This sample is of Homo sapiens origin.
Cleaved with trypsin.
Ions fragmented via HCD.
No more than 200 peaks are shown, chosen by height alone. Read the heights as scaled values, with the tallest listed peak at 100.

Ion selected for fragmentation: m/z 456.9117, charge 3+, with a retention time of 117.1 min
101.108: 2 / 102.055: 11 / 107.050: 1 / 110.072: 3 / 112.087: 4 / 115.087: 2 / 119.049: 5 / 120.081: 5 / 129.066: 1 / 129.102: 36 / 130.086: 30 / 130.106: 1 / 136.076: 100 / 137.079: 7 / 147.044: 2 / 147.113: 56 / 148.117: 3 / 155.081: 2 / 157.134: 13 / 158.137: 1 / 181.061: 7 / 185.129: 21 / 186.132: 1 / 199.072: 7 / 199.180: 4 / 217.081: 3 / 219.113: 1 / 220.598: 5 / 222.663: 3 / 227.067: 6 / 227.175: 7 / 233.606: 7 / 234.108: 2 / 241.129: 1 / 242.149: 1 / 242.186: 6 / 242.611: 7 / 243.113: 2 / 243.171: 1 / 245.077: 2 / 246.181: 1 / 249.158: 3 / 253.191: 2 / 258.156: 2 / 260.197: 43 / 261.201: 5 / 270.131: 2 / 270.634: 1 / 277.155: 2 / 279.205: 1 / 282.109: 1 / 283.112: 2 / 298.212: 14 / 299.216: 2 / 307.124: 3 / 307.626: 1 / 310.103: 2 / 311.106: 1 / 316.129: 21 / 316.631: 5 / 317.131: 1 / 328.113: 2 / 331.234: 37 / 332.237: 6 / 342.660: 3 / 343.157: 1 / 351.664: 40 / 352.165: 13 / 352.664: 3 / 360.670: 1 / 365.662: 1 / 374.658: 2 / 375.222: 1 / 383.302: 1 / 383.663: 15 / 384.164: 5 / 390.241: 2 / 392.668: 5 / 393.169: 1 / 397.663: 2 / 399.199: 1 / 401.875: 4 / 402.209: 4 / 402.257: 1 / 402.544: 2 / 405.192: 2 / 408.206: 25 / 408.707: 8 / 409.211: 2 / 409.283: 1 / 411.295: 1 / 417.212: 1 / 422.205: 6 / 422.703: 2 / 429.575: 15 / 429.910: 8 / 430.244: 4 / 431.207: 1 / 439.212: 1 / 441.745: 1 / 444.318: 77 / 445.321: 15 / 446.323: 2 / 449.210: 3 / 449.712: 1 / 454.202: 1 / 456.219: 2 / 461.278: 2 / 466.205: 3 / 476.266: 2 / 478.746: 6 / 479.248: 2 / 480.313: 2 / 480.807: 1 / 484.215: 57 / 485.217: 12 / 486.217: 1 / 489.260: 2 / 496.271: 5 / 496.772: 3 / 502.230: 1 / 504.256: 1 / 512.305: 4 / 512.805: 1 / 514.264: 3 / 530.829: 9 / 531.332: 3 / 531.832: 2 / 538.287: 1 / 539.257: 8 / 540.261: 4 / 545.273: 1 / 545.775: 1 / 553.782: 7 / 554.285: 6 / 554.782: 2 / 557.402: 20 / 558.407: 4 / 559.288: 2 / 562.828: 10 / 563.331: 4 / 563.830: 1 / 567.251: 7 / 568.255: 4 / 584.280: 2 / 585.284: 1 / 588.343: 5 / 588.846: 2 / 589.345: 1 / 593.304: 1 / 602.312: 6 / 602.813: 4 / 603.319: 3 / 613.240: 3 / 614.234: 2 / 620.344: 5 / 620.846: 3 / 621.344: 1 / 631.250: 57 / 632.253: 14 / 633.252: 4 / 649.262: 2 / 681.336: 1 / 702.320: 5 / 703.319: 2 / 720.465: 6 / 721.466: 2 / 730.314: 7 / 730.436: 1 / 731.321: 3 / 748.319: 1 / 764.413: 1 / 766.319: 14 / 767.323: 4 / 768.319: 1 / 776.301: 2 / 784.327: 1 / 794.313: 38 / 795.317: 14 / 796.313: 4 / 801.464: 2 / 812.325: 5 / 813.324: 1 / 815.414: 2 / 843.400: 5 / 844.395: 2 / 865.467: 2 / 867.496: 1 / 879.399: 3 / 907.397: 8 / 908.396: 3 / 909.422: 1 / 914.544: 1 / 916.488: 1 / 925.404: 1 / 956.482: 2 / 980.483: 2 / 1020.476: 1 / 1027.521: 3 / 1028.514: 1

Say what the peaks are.
147.113 [y_1 +K], 260.197 [y_2 +L], 331.234 [y_3 +A], 444.318 [y_4 +L], 222.663 [y_4^2+], 557.402 [y_5 +L], 279.205 [y_5^2+], 720.465 [y_6 +Y], 867.496 [y_7 +M(+15.99)], 512.305 [y_8^2+ +R], 562.828 [y_9^2+ +T], 620.344 [y_10^2+ +D], 245.077 [b_2 +ED], 502.230 [b_4 +TR], 649.262 [b_5 +M(+15.99)], 812.325 [b_6 +Y], 925.404 [b_7 +L], 129.102 [y_1-18], 130.086 [y_1-17], 242.186 [y_2-18], 243.171 [y_2-17], 530.829 [y_9-64^2+], 588.343 [y_10-64^2+], 227.067 [b_2-18], 328.113 [b_3-18], 484.215 [b_4-18], 242.611 [b_4-18^2+], 631.250 [b_5-18], 316.129 [b_5-18^2+], 794.313 [b_6-18], 397.663 [b_6-18^2+], 907.397 [b_7-18], 454.202 [b_7-18^2+], 1020.476 [b_8-18], 102.055 [a_1], 217.081 [a_2], 784.327 [a_6], 157.134 [int(LA-28)], 185.129 [int(LA)], 199.180 [int(LL-28)], 227.175 [int(LL)], 249.158 [int(YL-28)], 258.156 [int(TR)], 277.155 [int(YL)], 283.112 [int(M(+15.99)Y-28)], 298.212 [int(LLA)], 311.106 [int(M(+15.99)Y)], 390.241 [int(YLL)], 405.192 [int(TRM(+15.99))], 411.295 [int(LLAL)], 461.278 [int(YLLA)], 568.255 [int(TRM(+15.99)Y)], 101.108 [Imm-K], 112.087 [Imm-R-17], 136.076 [Imm-Y], 130.106 [y_1-18 iso1], 137.079 [Imm-Y iso1], 148.117 [y_1 iso1], 158.137 [int(LA-28) iso1], 186.132 [int(LA) iso1], 243.113 [b_4-18^2+ iso1], 261.201 [y_2 iso1], 299.216 [int(LLA) iso1], 316.631 [b_5-18^2+ iso1], 317.131 [b_5-18^2+ iso2], 332.237 [y_3 iso1], 445.321 [y_4 iso1], 446.323 [y_4 iso2], 485.217 [b_4-18 iso1], 486.217 [b_4-18 iso2], 512.805 [y_8^2+ iso1], 531.332 [y_9-64^2+ iso1], 531.832 [y_9-64^2+ iso2], 558.407 [y_5 iso1], 563.331 [y_9^2+ iso1], 563.830 [y_9^2+ iso2], 588.846 [y_10-64^2+ iso1], 589.345 [y_10-64^2+ iso2], 620.846 [y_10^2+ iso1], 621.344 [y_10^2+ iso2], 632.253 [b_5-18 iso1], 633.252 [b_5-18 iso2], 721.466 [y_6 iso1], 795.317 [b_6-18 iso1], 796.313 [b_6-18 iso2], 813.324 [b_6 iso1], 908.396 [b_7-18 iso1]

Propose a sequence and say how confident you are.
EDTRM(+15.99)YLLALK (99%)

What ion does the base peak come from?
Ion: Imm-Y. m/z: 136.076. Corresponds to the immonium ion of tyrosine.

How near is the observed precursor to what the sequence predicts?
The calculated value is m/z 456.9112, and the resulting error is +1.0 ppm.

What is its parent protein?
Microsomal triglyceride transfer protein large subunit (MTTP, P55157), residues 468 to 478.

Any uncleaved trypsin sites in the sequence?
The peptide has 1, after R4.